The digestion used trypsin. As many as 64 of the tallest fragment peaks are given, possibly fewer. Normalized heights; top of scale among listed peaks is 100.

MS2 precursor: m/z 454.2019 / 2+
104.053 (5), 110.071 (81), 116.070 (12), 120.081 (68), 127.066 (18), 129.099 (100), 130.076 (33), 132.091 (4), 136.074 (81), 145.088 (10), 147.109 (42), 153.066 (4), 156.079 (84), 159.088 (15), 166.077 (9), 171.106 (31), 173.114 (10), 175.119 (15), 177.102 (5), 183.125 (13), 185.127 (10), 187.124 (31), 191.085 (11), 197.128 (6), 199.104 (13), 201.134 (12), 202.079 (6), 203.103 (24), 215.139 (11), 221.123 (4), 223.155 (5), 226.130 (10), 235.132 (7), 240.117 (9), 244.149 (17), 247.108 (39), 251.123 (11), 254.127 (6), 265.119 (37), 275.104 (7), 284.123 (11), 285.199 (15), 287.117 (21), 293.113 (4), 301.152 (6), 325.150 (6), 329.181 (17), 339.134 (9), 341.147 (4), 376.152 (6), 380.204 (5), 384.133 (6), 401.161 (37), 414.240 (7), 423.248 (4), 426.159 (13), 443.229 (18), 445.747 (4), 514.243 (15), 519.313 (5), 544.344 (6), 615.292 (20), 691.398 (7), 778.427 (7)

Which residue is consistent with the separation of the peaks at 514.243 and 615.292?
The gap equals 101.049 and corresponds to threonine (T), which has a residue mass of 101.048.

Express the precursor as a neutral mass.
Taking the proton mass 1.00728 off the m/z and then multiplying by 2 gives 906.389 Da.

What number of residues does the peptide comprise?
Residues: 7.

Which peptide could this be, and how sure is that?
EYTINMH [confident, 99%]

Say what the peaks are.
104.053 [M immonium], 110.071 [H immonium], 136.074 [Y immonium], 156.079 [y1], 265.119 [a2], 275.104 [b2-H2O], 287.117 [y2], 293.113 [b2], 329.181 [TIN internal], 376.152 [b3-H2O], 384.133 [y3-NH3], 401.161 [y3], 514.243 [y4], 615.292 [y5]

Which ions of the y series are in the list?
y1, y2, y3, y4 and y5.

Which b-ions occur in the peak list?
b2.